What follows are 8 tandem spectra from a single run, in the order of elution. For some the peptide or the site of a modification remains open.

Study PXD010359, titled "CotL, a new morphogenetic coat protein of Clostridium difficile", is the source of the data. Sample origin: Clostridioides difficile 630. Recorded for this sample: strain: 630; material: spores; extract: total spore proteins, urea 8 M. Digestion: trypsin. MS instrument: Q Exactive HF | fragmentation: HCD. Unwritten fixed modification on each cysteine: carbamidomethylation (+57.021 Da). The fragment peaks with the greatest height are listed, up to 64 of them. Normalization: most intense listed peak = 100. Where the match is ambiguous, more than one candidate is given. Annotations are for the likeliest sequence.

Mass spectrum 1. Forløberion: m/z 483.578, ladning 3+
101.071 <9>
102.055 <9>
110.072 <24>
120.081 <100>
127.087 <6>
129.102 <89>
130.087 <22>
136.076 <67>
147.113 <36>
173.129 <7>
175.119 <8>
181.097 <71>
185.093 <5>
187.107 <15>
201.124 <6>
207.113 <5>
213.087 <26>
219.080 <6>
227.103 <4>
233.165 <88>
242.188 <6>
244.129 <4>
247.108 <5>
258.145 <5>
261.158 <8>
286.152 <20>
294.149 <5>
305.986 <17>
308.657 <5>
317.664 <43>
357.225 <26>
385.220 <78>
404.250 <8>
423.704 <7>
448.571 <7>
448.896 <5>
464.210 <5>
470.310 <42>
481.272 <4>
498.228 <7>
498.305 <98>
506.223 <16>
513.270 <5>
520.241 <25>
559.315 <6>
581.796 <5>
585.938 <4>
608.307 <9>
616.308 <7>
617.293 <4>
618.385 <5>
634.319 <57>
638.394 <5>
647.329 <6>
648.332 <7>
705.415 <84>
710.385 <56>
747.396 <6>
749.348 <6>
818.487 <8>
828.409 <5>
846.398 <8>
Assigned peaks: no ion series assigned
Sequence: unassigned

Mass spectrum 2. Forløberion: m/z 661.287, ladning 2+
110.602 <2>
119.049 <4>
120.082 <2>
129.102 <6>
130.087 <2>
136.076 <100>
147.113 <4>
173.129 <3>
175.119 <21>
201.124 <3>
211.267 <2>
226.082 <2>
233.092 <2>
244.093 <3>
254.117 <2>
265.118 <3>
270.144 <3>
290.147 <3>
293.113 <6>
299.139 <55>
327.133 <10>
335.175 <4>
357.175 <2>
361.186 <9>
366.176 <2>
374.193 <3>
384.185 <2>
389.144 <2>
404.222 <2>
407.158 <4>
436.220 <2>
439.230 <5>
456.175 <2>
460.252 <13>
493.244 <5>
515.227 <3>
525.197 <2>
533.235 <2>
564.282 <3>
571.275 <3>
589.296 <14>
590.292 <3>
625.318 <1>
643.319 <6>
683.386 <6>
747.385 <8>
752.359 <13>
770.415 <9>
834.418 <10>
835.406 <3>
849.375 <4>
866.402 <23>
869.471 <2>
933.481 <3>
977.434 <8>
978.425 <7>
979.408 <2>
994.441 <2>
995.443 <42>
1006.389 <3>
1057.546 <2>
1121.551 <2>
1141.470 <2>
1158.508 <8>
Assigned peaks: no ion series assigned
Sequence: no confident match

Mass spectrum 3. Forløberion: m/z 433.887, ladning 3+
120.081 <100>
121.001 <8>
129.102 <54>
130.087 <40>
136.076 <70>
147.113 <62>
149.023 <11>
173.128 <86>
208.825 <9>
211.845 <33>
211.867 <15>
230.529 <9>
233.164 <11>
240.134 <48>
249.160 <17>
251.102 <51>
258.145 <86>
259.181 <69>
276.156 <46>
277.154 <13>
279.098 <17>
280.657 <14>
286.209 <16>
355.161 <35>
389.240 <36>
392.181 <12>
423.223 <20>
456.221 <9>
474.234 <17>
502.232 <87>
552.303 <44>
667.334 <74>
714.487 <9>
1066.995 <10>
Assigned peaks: 120.081 (Imm-F), 129.102 (y1-H2O), 130.087 (y1-NH3), 136.076 (Imm-Y), 147.113 (y1), 240.134 (b2-H2O), 249.160 (internal YL-CO), 251.102 (internal DY-CO), 258.145 (b2), 276.156 (y2), 277.154 (internal YL), 279.098 (internal DY), 355.161 (b3-H2O), 389.240 (y3), 392.181 (internal LDY), 502.232 (b4-H2O), 552.303 (y4), 667.334 (y5)
Sequence: EKDFLDYLEK
Match probability: 98%
Order not shown by the fragments: E1-K2, D3-L5

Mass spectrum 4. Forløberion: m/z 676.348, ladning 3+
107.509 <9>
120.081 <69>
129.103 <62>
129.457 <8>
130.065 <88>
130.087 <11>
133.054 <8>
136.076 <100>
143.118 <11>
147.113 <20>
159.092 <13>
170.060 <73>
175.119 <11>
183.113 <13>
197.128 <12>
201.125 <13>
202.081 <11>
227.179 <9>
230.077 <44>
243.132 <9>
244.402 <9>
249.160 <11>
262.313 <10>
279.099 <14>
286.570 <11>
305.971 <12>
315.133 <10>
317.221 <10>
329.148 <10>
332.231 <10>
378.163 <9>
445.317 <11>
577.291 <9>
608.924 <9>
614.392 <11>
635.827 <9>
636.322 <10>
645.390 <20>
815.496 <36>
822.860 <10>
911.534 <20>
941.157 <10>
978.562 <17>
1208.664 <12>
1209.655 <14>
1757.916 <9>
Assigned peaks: 129.103 (y1-H2O), 130.087 (y1-NH3), 136.076 (Imm-Y), 147.113 (y1), 202.081 (a2), 230.077 (b2), 329.148 (b3), 332.231 (y3), 445.317 (y4), 645.390 (y6), 815.496 (y8), 978.562 (y9), 1208.664 (y11)
Sequence: NDVDYIVTEYGIAELKGK
Match probability: 98%
Order not shown by the fragments: N1-D2, D4-V7, T8-E9, G11-I12, A13-E14, K16-G17

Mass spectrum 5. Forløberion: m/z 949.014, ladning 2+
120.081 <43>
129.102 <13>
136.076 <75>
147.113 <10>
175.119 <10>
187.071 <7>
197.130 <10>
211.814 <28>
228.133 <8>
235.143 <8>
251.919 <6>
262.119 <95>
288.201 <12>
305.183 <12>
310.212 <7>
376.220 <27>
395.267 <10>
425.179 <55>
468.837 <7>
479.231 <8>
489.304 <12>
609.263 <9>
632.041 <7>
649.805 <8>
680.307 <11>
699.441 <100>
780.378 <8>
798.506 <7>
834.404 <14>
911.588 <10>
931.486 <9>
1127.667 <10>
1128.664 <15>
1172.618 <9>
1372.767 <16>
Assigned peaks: no ion series assigned
Sequence: unknown

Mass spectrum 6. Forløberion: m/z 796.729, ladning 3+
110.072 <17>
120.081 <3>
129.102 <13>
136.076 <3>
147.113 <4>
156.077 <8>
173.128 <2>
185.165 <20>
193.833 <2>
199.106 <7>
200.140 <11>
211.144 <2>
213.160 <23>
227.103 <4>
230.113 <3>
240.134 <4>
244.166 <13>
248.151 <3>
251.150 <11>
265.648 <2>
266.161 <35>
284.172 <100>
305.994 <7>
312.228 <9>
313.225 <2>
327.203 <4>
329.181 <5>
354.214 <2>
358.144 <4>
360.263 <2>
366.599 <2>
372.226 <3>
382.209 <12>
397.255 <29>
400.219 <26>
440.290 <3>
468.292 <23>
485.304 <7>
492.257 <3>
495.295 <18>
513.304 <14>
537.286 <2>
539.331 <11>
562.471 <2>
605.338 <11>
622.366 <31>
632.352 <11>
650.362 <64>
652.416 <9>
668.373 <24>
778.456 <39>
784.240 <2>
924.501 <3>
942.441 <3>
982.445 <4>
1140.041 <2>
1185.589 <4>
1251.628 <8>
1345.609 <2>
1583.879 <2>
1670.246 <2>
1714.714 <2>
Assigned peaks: 120.081 (Imm-F), 129.102 (y1-H2O), 136.076 (Imm-Y), 147.113 (y1), 185.165 (a2), 213.160 (b2), 244.166 (y2), 312.228 (b3), 982.445 (y15²⁺), 1185.589 (y9), 1345.609 (y10)
Sequence: IVVLPEMFNCPYENKYFPK
Match probability: 85%
Order not shown by the fragments: I1-V2, P5-N9, P11-F17

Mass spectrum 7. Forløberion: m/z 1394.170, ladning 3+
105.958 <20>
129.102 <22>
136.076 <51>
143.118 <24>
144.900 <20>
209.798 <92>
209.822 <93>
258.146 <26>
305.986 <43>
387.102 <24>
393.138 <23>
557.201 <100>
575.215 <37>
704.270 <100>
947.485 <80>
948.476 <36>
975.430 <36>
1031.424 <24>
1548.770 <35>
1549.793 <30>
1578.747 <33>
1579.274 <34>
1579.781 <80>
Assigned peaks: no ion series assigned
Sequence: unknown

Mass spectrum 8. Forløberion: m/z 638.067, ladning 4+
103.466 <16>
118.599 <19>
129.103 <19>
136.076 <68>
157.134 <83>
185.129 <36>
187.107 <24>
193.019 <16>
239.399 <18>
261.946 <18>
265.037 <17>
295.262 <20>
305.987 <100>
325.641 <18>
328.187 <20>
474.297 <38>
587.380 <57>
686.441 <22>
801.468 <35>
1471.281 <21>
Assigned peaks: no ion series assigned
Sequence: not identified